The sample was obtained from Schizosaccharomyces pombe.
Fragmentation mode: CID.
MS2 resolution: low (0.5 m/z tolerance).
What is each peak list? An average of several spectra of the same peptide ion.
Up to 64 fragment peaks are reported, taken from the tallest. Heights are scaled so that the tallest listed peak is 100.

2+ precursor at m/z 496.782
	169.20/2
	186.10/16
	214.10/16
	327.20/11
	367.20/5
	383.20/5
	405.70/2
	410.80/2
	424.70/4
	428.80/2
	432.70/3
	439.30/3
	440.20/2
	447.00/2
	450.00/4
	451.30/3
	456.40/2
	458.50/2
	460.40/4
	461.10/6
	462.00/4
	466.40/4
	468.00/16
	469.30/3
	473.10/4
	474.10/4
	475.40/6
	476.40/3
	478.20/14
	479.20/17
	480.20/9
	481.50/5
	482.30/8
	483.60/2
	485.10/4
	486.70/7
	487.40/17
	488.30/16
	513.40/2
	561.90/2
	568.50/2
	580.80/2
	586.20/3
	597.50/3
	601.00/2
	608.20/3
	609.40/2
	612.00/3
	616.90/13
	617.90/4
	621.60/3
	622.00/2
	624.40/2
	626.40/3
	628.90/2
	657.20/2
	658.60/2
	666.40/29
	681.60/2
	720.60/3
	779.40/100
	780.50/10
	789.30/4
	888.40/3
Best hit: NVLWLYGK (99%)
Mods: none; Elemental formula: C49H73N11O11; Theoretical neutral mass: 991.5491 Da; Share of listed intensity explained: 43%; Bond coverage: 4 of 7; Source protein: NASP-related protein sim3 (sim3, Q9USQ4); Residues the ladder does not order: N1-V2, Y6-K8
Peaks accounted for:
mz,ion
367.20,y3
666.40,y5
779.40,y6
214.10,b2
327.20,b3
513.40,b4
626.40,b5
186.10,a2 or y2-H2O
780.50,y6 13C